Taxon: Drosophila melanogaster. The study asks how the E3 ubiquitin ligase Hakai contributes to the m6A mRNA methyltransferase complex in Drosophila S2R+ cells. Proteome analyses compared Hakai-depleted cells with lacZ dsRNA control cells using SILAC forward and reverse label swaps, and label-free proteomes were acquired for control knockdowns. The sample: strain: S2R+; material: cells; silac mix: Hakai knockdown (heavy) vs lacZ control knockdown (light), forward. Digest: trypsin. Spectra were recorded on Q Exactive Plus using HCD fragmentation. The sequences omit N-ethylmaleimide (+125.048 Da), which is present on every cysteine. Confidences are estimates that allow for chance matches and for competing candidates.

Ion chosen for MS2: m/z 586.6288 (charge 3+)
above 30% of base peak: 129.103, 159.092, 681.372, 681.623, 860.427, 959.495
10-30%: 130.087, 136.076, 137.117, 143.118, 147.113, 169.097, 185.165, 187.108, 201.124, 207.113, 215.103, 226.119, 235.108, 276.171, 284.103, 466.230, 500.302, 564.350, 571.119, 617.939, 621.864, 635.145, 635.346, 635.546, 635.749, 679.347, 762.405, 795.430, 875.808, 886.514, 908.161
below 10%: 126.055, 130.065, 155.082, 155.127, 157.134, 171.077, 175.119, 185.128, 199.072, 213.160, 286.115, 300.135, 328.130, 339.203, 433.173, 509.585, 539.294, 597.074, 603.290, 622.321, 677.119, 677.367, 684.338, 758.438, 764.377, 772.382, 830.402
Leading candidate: VDWNGNIVGSLHGFDK (99%)
Bond coverage: 8 of 15
Protein: Adipocyte plasma membrane-associated protein Hemomucin (Hmu, Q9VB46)
Location: 363-378
Protein's organism: Drosophila melanogaster
Precursor neutral mass: 1756.865 Da
Peak assignments: y1 (147.11), y4 (466.23), y5 (603.29), y8 (860.43), y9 (959.50), y12++ (622.32), y13++ (679.35), y14++ (772.38), b2 (215.10), y1-H2O (129.10), y1-NH3 (130.09), a2 (187.11), int NGN (286.12), immonium W (159.09)